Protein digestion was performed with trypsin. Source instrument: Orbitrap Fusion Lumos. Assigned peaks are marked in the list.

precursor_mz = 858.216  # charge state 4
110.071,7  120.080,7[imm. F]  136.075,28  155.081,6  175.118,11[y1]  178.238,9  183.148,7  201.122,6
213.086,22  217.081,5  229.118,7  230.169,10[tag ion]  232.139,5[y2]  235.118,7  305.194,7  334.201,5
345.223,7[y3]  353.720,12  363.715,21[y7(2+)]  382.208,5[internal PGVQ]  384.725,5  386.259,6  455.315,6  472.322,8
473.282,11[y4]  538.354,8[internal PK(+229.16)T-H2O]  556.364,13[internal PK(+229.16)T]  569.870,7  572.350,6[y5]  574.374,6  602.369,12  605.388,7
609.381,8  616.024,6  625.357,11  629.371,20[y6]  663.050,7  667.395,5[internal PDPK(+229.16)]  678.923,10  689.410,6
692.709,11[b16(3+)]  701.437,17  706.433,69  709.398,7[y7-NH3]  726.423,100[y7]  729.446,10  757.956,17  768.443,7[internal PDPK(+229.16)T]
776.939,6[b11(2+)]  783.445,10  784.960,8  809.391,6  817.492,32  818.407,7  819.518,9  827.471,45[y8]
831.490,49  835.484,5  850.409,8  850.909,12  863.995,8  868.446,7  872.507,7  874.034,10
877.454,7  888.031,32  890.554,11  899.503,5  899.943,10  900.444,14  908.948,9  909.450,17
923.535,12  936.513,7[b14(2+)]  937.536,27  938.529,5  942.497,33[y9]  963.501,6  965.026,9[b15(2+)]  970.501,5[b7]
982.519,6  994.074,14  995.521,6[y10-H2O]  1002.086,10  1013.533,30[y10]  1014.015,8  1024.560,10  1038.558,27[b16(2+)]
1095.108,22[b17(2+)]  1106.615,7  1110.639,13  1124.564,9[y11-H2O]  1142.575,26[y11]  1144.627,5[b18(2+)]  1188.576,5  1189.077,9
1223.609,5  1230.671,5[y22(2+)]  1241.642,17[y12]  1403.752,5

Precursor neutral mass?
3428.835 Da, calculated as (m/z − 1.00728) × 4.

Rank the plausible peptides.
{"SDPDPK(+229.16)TPAGK(+229.16)AFTGFIVEADTPGVQIGR": 0.99}

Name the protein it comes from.
Medium-chain specific acyl-CoA dehydrogenase, mitochondrial (ALDH1A3, A0ABI7Y1A1), residues 267 to 295.

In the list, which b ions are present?
b7, b11, b14, b15, b16, b17 and b18.